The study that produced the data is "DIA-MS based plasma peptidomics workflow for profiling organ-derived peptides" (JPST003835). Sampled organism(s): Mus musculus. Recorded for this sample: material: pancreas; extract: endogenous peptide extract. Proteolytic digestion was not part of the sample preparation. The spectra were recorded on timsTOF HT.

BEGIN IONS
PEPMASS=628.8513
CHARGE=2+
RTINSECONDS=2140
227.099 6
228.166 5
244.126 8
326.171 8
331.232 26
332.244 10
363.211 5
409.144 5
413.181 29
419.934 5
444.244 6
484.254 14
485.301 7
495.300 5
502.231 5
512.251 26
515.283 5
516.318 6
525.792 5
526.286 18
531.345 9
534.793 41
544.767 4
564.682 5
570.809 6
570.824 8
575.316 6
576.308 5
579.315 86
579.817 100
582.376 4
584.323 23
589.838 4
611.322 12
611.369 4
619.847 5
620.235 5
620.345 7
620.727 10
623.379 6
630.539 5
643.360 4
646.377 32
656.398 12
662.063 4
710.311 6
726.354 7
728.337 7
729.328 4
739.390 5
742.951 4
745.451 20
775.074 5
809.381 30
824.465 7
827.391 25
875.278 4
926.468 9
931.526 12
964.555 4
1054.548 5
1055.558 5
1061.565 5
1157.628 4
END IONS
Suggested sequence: VPEWVDTVKLA (prob. 99%)
PTMs: none | Formula: C59H93N13O17 | Monoisotopic mass: 1255.6812 Da | Precursor error: +5.4 ppm | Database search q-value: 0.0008 | Source protein: Small ribosomal subunit protein eS19 (Rps19, Q9CZX8) | Taxon: Mus musculus | Order not shown by the fragments: P2-E3
Fragment matches: [(579.817, "y10++ isotope"), (579.315, "y10++"), (646.377, "y6"), (809.381, "b7-H2O"), (413.181, "internal PEW"), (512.251, "b4"), (331.232, "y3"), (827.391, "b7"), (584.323, "b10++"), (745.451, "y7"), (484.254, "a4"), (931.526, "y8"), (611.322, "b5"), (531.345, "y5"), (926.468, "b8"), (326.171, "b3"), (620.345, "parent-NH3++"), (726.354, "b6"), (575.316, "b10-H2O++"), (444.244, "internal DTVK"), (570.809, "y10-NH3++"), (502.231, "internal WVDT"), (619.847, "parent-H2O++"), (1055.558, "b9 isotope"), (1054.548, "b9"), (1157.628, "y10")]